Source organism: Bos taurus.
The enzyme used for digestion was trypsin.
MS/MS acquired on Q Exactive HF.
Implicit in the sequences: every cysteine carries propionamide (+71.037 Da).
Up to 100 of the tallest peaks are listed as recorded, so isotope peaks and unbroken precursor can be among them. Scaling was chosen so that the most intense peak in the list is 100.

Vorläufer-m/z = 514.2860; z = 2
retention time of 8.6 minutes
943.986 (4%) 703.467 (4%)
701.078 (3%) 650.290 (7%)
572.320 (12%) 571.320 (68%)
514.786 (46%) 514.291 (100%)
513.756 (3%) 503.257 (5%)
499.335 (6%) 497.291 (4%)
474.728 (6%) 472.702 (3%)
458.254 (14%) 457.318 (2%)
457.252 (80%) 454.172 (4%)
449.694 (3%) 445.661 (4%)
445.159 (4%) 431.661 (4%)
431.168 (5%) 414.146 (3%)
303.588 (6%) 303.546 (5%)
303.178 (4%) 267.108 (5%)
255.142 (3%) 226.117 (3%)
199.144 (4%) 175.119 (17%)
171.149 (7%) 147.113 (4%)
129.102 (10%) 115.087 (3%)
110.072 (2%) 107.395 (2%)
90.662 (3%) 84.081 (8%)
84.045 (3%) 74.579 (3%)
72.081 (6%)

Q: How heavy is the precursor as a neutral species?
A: Neutral mass: 1026.557 Da; formula: (m/z − 1.00728) × 2.

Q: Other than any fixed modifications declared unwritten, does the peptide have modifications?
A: No.

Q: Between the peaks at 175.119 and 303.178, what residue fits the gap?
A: The peaks are 128.059 apart, matching glutamine (Q) with residue mass 128.059.

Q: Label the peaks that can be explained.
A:
175.119: y1 +R
303.178: y2 +Q
457.252: y4 +PG
199.144: b2 +VV
571.320: b5 +TRD
171.149: a2
72.081: imm(V)
84.045: imm(Q-NH3)
458.254: y4 isotope
572.320: b5 isotope

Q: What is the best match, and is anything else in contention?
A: VVTRDPGQR, 90%

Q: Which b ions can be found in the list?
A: b2 and b5.

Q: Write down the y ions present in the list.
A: y1, y2 and y4.